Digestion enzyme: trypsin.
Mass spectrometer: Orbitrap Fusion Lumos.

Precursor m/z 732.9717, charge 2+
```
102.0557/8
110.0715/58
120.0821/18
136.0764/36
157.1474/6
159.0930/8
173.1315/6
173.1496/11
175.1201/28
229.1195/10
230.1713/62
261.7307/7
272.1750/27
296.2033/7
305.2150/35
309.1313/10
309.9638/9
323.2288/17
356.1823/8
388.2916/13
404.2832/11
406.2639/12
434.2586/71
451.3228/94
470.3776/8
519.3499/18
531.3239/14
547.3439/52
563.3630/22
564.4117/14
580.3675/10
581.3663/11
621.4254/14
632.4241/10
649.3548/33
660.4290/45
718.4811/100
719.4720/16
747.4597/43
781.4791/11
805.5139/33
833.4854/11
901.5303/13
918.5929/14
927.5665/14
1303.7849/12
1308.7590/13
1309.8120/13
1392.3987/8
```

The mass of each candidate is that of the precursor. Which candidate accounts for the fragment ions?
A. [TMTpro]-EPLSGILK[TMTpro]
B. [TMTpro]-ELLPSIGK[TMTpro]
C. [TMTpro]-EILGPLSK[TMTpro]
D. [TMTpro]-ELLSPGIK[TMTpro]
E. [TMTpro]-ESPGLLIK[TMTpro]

D
Matched b and y ions by option: 4 for A, 7 for B, 7 for C, 11 for D and 4 for E.

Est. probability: 0.99
Peak annotations: 102.0557 -> Imm-E; 305.2150 -> cleaved tag; 406.2639 -> a1; 434.2586 -> b1; 451.3228 -> y1; 519.3499 -> a2; 547.3439 -> b2; 564.4117 -> y2; 621.4254 -> y3; 660.4290 -> b3; 718.4811 -> y4; 747.4597 -> b4; 805.5139 -> y5; 901.5303 -> b6; 918.5929 -> y6